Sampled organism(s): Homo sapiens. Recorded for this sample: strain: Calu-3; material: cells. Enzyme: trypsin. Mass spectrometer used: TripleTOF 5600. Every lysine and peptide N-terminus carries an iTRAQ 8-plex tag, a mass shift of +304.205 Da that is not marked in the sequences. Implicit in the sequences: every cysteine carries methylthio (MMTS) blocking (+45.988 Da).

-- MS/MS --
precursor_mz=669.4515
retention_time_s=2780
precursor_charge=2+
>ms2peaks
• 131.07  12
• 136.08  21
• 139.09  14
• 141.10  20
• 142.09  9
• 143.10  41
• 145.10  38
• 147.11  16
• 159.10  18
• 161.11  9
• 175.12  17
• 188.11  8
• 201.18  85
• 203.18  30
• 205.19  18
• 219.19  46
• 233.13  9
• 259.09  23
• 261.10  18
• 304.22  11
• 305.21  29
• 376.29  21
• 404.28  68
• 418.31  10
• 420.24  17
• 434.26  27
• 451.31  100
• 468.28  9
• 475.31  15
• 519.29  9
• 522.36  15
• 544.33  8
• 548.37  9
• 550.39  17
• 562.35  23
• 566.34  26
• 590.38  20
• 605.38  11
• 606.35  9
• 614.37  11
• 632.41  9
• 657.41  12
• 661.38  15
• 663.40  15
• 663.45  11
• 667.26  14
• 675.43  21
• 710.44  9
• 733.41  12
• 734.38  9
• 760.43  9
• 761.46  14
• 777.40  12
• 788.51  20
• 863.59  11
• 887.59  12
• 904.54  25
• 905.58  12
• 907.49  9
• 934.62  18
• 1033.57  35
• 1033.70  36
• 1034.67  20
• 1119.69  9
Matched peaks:
y1: 451.31
y2: 550.39
y5: 863.59
y6: 934.62
b1: 404.28
b2: 475.31
b3: 562.35
b4: 675.43
b5: 788.51
b6: 887.59
b3-H2O: 544.33
b4-H2O: 657.41
a1: 376.29
intact tag: 305.21
Top hit: VASLLVK
Posterior probability: 99%
Other possibilities: none
Formula: C48[13C]14H112N14[15N]2O15 | Mass error: -1.4 ppm | Matched intensity: 29% | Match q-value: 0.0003 | Precursor neutral mass: 1336.888 Da | Order taken from the database: none